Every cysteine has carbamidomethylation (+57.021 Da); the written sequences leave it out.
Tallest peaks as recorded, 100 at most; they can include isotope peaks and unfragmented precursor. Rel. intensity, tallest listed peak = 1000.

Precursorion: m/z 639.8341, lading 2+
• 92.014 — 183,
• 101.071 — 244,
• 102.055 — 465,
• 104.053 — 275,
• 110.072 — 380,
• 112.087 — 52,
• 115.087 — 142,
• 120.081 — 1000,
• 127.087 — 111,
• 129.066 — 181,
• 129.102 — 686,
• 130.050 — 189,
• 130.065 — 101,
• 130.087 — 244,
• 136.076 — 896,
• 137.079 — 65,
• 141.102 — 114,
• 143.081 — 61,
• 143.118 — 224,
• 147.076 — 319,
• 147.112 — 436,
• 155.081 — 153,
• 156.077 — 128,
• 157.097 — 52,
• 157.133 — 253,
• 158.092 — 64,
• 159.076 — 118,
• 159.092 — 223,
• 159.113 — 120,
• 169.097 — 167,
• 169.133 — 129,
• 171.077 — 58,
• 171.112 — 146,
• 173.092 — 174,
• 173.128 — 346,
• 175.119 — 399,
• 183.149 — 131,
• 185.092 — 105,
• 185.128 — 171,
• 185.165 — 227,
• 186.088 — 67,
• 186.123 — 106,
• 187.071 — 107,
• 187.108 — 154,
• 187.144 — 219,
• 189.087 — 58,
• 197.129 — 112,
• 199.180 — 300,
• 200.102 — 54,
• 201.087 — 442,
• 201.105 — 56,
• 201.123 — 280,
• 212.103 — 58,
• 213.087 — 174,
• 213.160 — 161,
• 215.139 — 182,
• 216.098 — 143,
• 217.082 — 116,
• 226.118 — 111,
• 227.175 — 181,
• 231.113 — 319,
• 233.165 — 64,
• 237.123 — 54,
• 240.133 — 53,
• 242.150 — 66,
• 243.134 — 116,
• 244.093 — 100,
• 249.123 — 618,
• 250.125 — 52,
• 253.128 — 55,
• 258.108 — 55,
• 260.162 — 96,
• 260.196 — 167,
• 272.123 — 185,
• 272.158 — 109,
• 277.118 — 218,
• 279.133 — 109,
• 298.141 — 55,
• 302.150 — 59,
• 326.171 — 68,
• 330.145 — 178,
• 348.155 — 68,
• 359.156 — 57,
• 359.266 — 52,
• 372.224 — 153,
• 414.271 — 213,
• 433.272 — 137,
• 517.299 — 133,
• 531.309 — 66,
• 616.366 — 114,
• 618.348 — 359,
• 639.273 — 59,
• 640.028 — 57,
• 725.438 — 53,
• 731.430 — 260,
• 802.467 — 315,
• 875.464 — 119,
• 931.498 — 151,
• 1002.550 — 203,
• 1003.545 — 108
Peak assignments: 147.112 (y1), 260.196 (y2), 359.266 (y3), 531.309 (y5), 618.348 (y6), 731.430 (y7), 802.467 (y8), 931.498 (y9), 1002.550 (y10), 277.118 (b2), 348.155 (b3), 129.102 (y1-18), 130.087 (y1-17), 330.145 (b3-18), 102.055 (a1), 249.123 (a2), 272.123 (internal AEA), 272.158 (internal ALS), 359.156 (internal SGDV), 120.081 (immonium F), 250.125 (a2 13C), 1003.545 (y10 13C)
Assignment: EFAEALSGDVLK
Reliability: secure
Chemical formula: C57H91N13O20; Calculated mass: 1277.6503 Da; Precursor mass error: +2.6 ppm; Protein's organism: Phaeocystis antarctica; Observed mass: 1277.654 Da; Order not fixed by the main ion series: E1-F2, G8-D9

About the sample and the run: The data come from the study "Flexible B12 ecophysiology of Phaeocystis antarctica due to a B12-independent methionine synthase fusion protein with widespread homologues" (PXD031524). The sample is from Phaeocystis antarctica. Protease: trypsin. Which instrument? Q Exactive.